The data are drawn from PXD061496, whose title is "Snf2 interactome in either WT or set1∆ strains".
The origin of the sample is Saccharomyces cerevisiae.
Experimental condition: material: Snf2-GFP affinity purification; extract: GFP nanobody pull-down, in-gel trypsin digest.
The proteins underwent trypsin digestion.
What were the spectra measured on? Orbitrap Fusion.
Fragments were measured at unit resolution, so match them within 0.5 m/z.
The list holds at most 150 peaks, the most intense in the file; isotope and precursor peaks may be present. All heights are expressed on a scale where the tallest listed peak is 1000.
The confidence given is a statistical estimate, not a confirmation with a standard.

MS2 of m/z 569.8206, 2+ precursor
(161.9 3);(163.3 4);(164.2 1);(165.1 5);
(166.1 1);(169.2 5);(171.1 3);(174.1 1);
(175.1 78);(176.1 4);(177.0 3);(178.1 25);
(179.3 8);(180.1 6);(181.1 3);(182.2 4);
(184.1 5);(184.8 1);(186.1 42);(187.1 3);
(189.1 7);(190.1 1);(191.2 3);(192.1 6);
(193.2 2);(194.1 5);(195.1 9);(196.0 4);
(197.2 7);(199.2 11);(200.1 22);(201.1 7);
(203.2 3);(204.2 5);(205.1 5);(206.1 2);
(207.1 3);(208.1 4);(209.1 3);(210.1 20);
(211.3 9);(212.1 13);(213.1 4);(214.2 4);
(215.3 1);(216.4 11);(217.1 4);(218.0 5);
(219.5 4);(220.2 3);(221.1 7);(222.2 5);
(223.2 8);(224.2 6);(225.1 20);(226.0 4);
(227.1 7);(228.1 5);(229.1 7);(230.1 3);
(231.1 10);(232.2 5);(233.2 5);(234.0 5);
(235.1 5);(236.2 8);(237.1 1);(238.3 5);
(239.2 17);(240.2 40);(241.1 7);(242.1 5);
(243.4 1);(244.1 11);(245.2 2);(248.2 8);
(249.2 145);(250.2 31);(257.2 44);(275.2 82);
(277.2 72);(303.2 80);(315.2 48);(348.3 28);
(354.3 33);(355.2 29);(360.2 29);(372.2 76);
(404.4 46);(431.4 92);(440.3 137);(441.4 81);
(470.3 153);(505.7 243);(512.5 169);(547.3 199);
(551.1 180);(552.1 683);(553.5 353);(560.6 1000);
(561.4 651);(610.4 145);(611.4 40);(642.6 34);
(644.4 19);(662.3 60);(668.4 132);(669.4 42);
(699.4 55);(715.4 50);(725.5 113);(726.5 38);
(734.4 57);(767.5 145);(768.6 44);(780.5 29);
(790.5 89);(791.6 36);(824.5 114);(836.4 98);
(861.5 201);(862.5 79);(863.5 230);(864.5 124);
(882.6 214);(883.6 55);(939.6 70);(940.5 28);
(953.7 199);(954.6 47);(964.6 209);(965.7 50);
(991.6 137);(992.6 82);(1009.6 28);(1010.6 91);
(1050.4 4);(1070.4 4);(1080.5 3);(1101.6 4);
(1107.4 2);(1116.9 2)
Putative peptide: (+57.02)-KADVDLHKR, probability 25%; or K(+57.02)ADVDLHKR, probability 25%; or KAD(+57.02)VDLHKR, probability 10%
Too few site-determining ions to place the modification firmly.
Observed mass: 1137.627 Da
Explained peaks (first sequence):
ion	m/z
precursor-H2O 2+	560.6
y4	553.5
y7	882.6
b8	964.6
y8	953.7
y6	767.5
y3	440.3
y5	668.4
b7	836.4
y2	303.2
y1	175.1
b3	372.2
y4 2+	277.2
b6	699.4
y7 isotope	883.6
b8 isotope	965.7
y8 isotope	954.6
y6 isotope	768.6
b2	257.2
y5 isotope	669.4
b1	186.1
b2-NH3	240.2
b3-H2O	354.3